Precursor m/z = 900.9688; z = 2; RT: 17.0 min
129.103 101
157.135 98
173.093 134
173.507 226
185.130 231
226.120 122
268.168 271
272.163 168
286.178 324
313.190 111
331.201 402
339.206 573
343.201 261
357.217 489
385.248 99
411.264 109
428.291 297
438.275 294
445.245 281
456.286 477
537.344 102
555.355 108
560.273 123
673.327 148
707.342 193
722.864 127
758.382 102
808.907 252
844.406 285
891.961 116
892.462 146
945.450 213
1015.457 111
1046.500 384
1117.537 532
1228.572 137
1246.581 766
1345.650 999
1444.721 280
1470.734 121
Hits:
1. LATAVVEATTHFDNPSK (firm)
Mods: none
Monoisotopic mass: 1799.9054 Da
Precursor mass error: +9.8 ppm
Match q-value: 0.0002
Observed mass: 1799.923 Da
Order not fixed by the main ion series: L1-A2, P15-K17
Peaks accounted for:
y3+	331.201
y4+	445.245
y5+	560.273
y6+	707.342
y7+	844.406
y8+	945.450
y9+	1046.500
y10+	1117.537
y11+	1246.581
y12+	1345.650
y12++	673.327
y13+	1444.721
y13++	722.864
y14++	758.382
y15++	808.907
b2+	185.130
b3+	286.178
b4+	357.217
b5+	456.286
b6+	555.355
b14+	1470.734
y1-H2O+	129.103
y3-H2O+	313.190
y11-H2O+	1228.572
b3-H2O+	268.168
b4-H2O+	339.206
b5-H2O+	438.275
b6-H2O+	537.344
a2+	157.135
a5+	428.291
parent-H2O++	891.961
parent-NH3++	892.462
internal AT	173.093
internal TAV	272.163
internal ATAV	343.201

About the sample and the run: organism=Saccharomyces cerevisiae. Yeast OrthoRep populations carrying the Arabidopsis methionine synthases AtMS1 or AtMS2 were continuously evolved under rising selenomethionine in methionine-free medium. Label-free untargeted proteomics compared evolved with unevolved (starter) populations of each enzyme to assess target enzyme abundance and host methionine metabolic adaptation. The sample: method: nano C18 LC, Orbitrap Fusion DDA, label-free. enzyme=trypsin. For these spectra the fragmentation method was HCD.